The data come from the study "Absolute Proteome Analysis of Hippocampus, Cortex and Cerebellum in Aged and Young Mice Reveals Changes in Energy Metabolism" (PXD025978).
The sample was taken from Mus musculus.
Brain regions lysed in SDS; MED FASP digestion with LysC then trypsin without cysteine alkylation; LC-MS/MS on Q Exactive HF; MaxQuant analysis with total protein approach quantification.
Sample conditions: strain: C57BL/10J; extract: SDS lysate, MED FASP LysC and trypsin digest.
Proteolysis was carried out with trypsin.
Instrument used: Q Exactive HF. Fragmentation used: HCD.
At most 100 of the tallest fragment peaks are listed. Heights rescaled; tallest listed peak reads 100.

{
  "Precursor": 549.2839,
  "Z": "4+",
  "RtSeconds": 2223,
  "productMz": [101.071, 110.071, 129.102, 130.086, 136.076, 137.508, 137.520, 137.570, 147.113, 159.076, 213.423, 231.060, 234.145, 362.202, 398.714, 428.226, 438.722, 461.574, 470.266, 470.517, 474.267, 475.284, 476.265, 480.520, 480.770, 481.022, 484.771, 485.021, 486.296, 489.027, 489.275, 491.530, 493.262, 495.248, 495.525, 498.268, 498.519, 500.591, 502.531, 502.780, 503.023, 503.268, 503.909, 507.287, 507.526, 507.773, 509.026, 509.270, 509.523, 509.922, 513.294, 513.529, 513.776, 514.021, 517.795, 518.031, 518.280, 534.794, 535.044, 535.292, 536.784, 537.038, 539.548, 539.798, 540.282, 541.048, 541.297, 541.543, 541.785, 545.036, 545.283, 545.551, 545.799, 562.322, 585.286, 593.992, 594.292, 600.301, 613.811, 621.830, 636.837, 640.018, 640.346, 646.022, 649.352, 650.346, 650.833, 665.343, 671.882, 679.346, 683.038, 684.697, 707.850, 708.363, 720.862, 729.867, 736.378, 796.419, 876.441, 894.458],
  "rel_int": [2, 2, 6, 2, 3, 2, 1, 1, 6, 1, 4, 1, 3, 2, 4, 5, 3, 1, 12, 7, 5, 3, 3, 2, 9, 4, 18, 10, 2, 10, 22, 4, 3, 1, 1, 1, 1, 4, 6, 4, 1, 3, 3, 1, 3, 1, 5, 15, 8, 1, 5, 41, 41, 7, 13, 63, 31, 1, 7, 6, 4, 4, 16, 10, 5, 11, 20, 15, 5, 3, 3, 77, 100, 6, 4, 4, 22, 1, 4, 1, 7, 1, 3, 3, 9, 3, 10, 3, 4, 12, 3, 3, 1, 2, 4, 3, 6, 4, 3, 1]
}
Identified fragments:
594.292,b11++
679.346,b13++
650.833,b12++
649.352,y6
562.322,y5
129.102,y1-H2O
147.113,y1
736.378,y7
585.286,b11-H2O++
720.862,b14-H2O++
234.145,y2
475.284,y4
438.722,y9-H2O++
876.441,y9-H2O
729.867,b14++
493.262,b9++
130.086,y1-NH3
101.071,Imm-Q
362.202,y3
894.458,y9
Leading candidate: DGLRRAQSTDSLGTSSSLQSK, probable, 90%
Mods: none
Molecular formula: C87H152N30O36
Precursor error: +3.6 ppm
Matched intensity: 13%
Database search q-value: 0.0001
Protein: Rab GTPase-binding effector protein 1 (Rabep1, O35551)
Protein positions: 400-420
Organism: Mus musculus
Order not fixed by the main ion series: D1-T9, D10-S11